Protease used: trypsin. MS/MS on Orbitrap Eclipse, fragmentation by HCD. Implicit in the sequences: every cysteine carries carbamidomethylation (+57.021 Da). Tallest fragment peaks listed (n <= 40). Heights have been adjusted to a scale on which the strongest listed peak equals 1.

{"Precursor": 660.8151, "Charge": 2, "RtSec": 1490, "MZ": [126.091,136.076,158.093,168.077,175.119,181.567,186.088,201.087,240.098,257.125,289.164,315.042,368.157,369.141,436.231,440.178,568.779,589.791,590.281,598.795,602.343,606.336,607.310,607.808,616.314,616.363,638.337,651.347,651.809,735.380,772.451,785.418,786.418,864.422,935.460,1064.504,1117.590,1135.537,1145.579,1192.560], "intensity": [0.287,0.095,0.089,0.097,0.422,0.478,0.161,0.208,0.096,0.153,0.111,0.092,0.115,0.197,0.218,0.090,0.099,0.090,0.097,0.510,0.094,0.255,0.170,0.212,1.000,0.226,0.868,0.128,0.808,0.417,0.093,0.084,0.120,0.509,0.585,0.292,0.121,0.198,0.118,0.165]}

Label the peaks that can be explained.
y_1 +R: 175.12
y_2 +N: 289.16
y_3 +F: 436.23
y_4 +K(+42.01): 606.34
y_5 +E: 735.38
y_6 +E: 864.42
y_7 +A: 935.46
y_8 +E: 1064.50
y_9 +A: 1135.54
y_10 +G: 1192.56
b_2 +QG: 186.09
b_3 +A: 257.13
b_2-H2O: 168.08
b_3-NH3: 240.10
b_4-H2O: 368.16
b_4-NH3: 369.14
b_5-NH3: 440.18
a_2: 158.09
prec-H2O++: 651.81
int AE: 201.09
Imm-K(ac)-NH3: 126.09

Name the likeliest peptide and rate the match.
* QGAEAEEK(+42.01)FNR (secure)

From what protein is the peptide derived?
Protein MLP1 (MLP1, Q02455), residues 1321 to 1331.

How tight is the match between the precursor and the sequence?
Referenced to the computed m/z of 660.8126, the error is +3.8 ppm.

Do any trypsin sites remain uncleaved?
It has none.